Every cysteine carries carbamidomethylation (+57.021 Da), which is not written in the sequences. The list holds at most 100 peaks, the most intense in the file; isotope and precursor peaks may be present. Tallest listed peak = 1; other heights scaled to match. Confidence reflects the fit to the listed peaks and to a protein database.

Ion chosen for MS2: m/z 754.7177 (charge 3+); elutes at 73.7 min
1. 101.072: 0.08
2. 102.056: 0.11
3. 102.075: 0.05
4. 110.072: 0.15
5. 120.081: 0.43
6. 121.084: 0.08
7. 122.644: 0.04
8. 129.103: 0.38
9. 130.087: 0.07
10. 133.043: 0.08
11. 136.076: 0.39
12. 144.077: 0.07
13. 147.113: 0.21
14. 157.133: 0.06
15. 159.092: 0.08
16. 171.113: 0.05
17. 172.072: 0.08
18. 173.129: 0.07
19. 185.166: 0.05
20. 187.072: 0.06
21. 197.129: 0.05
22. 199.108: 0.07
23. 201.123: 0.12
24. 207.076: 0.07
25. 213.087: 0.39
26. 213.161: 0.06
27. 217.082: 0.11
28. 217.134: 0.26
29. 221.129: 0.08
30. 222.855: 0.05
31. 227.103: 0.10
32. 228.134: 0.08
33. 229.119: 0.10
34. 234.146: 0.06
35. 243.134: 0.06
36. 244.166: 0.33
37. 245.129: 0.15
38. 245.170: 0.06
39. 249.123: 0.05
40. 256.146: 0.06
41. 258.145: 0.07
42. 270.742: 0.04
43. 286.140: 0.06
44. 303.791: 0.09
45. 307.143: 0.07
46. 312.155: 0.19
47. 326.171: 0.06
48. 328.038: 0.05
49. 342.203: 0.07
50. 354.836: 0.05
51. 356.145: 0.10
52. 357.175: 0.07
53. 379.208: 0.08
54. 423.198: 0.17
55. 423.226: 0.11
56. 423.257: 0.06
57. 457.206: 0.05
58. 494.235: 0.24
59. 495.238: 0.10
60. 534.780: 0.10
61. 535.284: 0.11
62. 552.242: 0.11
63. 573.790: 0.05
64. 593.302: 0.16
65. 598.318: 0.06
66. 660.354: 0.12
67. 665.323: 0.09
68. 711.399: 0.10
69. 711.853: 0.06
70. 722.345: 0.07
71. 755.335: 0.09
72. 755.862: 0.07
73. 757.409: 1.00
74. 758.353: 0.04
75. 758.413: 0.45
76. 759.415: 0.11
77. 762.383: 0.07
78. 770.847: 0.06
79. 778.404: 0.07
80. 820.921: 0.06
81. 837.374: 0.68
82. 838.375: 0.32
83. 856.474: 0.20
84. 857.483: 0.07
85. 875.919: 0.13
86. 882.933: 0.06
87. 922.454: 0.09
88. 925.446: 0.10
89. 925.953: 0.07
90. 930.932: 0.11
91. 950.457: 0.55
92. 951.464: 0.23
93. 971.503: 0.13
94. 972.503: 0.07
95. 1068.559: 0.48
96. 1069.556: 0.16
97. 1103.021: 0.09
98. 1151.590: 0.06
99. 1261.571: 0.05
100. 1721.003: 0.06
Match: [Carbamyl]-ELHAVEDIPFPDVPPEVTSK
Chance of being right: 85%
Formula: C102H156N24O34; Theoretical neutral mass: 2261.1216 Da; Measured neutral mass: 2261.131 Da
What each peak is:
y1 147.113
y2 234.146
y6 660.354
y7 757.409
y7^2+ 379.208
y8 856.474
y9 971.503
y10 1068.559
y10^2+ 534.780
b2 286.140
b3 423.198
b4 494.235
b5 593.302
b6 722.345
b7 837.374
b8 950.457
y1-H2O 129.103
y1-NH3 130.087
y3-H2O^2+ 159.092
y14-NH3^2+ 762.383
a2 258.145
int(AV) 171.113
int(VT-CO) 173.129
int(VP) 197.129
int(PE-CO) 199.108
int(VT) 201.123
int(PD) 213.087
int(PF-CO) 217.134
int(PE) 227.103
int(VE) 229.119
int(PF) 245.129
int(PDV) 312.155
int(DIP) 326.171
int(VPPE) 423.226
int(PFPD) 457.206
imm E 102.056
imm H 110.072
imm F 120.081
imm F isotope 121.084
b4 isotope 495.238
y10^2+ isotope 535.284
y7 isotope 758.413
y7 2nd isotope 759.415
b7 isotope 838.375
y8 isotope 857.483
b8 isotope 951.464
y9 isotope 972.503
y10 isotope 1069.556

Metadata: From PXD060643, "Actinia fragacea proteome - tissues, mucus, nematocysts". organism=Actinia fragacea. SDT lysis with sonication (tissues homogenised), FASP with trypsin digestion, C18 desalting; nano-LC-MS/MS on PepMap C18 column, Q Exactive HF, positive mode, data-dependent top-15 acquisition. Experimental condition: extract: SDT buffer protein extract, trypsin digest. The proteins were cleaved with trypsin. Run on Q Exactive HF, fragmented with HCD.